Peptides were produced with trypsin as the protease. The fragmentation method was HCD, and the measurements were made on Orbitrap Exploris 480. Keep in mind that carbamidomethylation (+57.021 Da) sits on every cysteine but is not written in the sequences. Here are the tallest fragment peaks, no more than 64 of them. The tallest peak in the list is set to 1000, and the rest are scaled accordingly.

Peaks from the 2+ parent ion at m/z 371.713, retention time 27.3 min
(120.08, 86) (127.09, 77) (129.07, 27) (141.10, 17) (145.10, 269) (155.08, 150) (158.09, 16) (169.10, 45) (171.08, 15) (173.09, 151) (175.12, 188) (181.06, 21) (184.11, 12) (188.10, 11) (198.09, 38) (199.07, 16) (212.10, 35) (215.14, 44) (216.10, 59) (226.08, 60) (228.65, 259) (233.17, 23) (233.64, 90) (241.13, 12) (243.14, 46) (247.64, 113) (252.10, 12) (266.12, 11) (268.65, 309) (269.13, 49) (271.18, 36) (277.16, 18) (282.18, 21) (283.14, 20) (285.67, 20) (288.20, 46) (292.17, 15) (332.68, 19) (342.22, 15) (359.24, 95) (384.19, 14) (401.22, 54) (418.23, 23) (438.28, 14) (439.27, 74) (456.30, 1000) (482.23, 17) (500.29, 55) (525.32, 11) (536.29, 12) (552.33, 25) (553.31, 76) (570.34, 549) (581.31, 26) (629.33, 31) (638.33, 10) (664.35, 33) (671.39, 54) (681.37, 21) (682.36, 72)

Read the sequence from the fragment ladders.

The neutral mass calculated from the precursor m/z 371.713 and charge 2+ is 741.411 Da.

Stepping through the y ions from the C-terminus, beginning from water plus a proton (19.018):
y1 175.12: +156.10 = R
y2 288.20: +113.08 = L/I
y3 359.24: +71.04 = A
y4 456.30: +97.06 = P
y5 570.34: +114.04 = N
y6 671.39: +101.05 = T
End of the y ladder to MH+: 71.03 = A

Here is the b series, read from the N-terminus and starting from a proton (1.007):
b2 173.09: +172.08 = a gap that could be A + T
b4 384.19: +211.10 = a gap that could be N + P
MH+ less water exceeds the last b ion by 340.22, corresponding to a stretch that the mass alone does not identify

matched_peptide = ATNPALR; calculated_mass = 741.413 Da. The steps do not tell L from I, so the letters chosen there are not shown by the ladders.

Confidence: 99%
Annotated peaks: internal-PA-CO at 141.10 | a2+ at 145.10 | b2-H2O+ at 155.08 | y1-NH3+ at 158.09 | internal-PA at 169.10 | b2+ at 173.09 | y1+ at 175.12 | internal-NP-CO at 184.11 | internal-TN-CO at 188.10 | internal-TN-H2O at 198.09 | internal-NP at 212.10 | internal-TN at 216.10 | y4++ at 228.65 | b3-H2O+ at 269.13 | y2-NH3+ at 271.18 | y5-NH3++ at 277.16 | internal-PAL at 282.18 | internal-NPA at 283.14 | y5++ at 285.67 | y2+ at 288.20 | y3-NH3+ at 342.22 | y3+ at 359.24 | b4+ at 384.19 | y4-H2O+ at 438.28 | y4-NH3+ at 439.27 | y4+ at 456.30 | y5-NH3+ at 553.31 | y5+ at 570.34 | y6+ at 671.39